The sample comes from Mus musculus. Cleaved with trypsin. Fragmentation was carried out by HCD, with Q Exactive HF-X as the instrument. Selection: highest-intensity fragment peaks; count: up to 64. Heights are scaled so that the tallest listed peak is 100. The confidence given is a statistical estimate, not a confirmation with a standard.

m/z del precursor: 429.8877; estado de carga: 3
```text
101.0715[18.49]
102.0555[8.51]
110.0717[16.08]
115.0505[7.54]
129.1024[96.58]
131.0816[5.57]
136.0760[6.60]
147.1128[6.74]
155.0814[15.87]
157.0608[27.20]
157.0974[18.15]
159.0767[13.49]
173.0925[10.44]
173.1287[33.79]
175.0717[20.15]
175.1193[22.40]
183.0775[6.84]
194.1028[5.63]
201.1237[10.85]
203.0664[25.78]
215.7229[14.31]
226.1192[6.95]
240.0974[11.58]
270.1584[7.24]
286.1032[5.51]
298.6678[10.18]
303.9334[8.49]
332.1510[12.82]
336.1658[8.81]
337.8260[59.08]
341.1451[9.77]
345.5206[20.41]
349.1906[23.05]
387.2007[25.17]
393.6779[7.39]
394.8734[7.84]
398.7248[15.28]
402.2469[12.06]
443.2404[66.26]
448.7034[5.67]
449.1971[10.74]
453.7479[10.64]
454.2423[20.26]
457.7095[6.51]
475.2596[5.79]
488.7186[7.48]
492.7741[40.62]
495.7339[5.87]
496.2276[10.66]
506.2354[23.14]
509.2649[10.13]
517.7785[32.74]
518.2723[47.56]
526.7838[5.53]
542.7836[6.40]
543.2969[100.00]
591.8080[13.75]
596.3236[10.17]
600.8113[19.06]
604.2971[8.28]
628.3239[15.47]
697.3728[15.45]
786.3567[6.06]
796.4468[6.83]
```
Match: SDTVTRPGPAMR (secure, 99%)
Calculated mass: 1286.6401 Da | Precursor mass error: +0.9 ppm | Backbone bonds with an ion: 6 of 11 | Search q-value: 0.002 | Protein match: L-threonine aldolase (Tha1, Q6XPS7) | Residues: 45-56 | Measured neutral mass: 1286.641 Da | Stretches of unproven order: T5-R6, P7-M11
Assigned peaks: 175.0717 -> a2+; 175.1193 -> y1+; 203.0664 -> b2+; 226.1192 -> int. GPA; 286.1032 -> b3-H2O+; 443.2404 -> y8++; 492.7741 -> y9++; 543.2969 -> y10++; 591.8080 -> y11-H2O++; 600.8113 -> y11++; 628.3239 -> y6+